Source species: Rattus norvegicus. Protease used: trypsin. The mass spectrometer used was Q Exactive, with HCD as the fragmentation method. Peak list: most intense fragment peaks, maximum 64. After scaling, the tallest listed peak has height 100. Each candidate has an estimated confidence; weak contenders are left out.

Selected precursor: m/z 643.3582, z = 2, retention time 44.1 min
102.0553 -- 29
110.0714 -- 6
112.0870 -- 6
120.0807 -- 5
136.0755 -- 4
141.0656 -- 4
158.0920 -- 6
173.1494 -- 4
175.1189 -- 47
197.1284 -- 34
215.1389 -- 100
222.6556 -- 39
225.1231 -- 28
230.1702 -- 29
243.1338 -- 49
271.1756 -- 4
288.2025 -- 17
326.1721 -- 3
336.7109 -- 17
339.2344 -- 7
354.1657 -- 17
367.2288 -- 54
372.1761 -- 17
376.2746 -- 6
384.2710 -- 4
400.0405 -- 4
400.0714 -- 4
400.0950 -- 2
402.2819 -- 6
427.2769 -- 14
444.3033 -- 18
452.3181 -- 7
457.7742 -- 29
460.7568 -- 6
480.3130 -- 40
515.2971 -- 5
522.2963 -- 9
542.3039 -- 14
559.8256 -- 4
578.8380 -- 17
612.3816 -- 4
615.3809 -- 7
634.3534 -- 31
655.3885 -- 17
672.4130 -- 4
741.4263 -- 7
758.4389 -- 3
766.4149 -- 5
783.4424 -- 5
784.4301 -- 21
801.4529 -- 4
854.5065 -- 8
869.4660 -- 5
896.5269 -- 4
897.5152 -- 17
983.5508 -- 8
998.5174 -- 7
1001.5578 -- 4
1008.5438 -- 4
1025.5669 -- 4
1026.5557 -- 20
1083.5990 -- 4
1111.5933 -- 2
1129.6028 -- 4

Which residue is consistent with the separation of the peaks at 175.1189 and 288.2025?
The distance between the peaks is 113.0836, which fits the residue mass of leucine or isoleucine (L/I), 113.0841.

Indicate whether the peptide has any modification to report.
Modifications to report: none.

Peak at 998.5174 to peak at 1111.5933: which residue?
Gap of 113.0759 observed, consistent with residue mass 113.0841 for leucine or isoleucine (L/I).

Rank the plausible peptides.
ELELELDRLR
P(correct): 99%

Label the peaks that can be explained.
215.1389 a2; 243.1338 b2; 175.1189 y1; 634.3534 parent-H2O^2+; 457.7742 y7^2+; 102.0553 a1; 225.1231 b2-H2O; 784.4301 y6-NH3; 1026.5557 y8-NH3; 444.3033 y3; 336.7109 y5^2+; 655.3885 y5-NH3; 897.5152 y7-NH3; 288.2025 y2; 372.1761 b3; 578.8380 y9^2+; 354.1657 b3-H2O; 427.2769 y3-NH3; 542.3039 y4-NH3; 522.2963 y8^2+; 998.5174 b8; 112.0870 imm(R-NH3); 158.0920 y1-NH3; 783.4424 y6-H2O; 672.4130 y5; 801.4529 y6; 1083.5990 a9; 271.1756 y2-NH3; 896.5269 y7-H2O; 1025.5669 y8-H2O; 1111.5933 b9

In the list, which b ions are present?
b2, b3, b8 and b9.

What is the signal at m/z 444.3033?
At m/z 444.3033 the ion is y3, which denotes the last 3 residues (RLR), charge 1+.